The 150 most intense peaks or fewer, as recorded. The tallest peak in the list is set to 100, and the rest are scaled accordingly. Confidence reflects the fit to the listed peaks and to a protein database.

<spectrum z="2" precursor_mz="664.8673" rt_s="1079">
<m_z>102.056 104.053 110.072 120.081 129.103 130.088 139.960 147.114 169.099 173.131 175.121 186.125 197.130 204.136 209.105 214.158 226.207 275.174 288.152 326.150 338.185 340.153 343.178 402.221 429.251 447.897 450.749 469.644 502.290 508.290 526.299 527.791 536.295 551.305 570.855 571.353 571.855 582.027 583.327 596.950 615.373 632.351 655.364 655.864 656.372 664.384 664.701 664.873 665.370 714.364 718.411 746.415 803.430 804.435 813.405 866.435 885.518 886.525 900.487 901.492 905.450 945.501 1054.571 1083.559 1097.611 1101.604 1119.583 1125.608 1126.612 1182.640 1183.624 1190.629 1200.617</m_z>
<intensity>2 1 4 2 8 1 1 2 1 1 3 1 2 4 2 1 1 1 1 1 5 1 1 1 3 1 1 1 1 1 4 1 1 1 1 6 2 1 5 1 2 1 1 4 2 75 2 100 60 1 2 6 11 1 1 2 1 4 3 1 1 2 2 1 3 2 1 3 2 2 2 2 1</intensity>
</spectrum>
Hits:
- MRTILMGPPGAGK	99%
Calculated mass: 1327.7104 Da; Intensity explained: 62%; Cleavages seen: 9 of 12; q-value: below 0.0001; Protein match: Adenylate kinase (adk, A0A8S0WEI5); Species: Acididesulfobacillus acetoxydans; Observed mass: 1327.720 Da; Residues whose order the peaks leave open: M1-R2, T3-I4, P9-G10
Explained peaks: [(104.053, "immonium M"), (129.103, "y1-H2O+"), (130.088, "y1-NH3+"), (147.114, "y1+"), (186.125, "y2-H2O+"), (204.136, "y2+"), (275.174, "y3+"), (288.152, "b2+"), (402.221, "b7++"), (429.251, "y5+"), (450.749, "b8++"), (502.290, "b4+"), (526.299, "y6+"), (527.791, "b10++"), (583.327, "y7+"), (615.373, "b5+"), (655.864, "parent-H2O++"), (664.873, "parent++"), (665.370, "parent++ M+1"), (714.364, "y8+"), (746.415, "b6+"), (803.430, "b7+"), (804.435, "b7+ M+1"), (900.487, "b8+"), (901.492, "b8+ M+1"), (1054.571, "b10+"), (1097.611, "a11+"), (1125.608, "b11+"), (1126.612, "b11+ M+1"), (1182.640, "b12+")]

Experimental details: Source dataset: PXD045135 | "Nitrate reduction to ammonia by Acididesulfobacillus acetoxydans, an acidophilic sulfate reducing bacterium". Source organism: Acididesulfobacillus acetoxydans. Experimental condition: strain: DSM 29876; material: cells; medium: anoxic basal medium with glycerol and yeast extract; time: mid-exponential phase; treatment: sulfate as electron acceptor (20 mM sulfate). The digesting enzyme was trypsin. Run on Orbitrap Exploris 480, fragmented with HCD.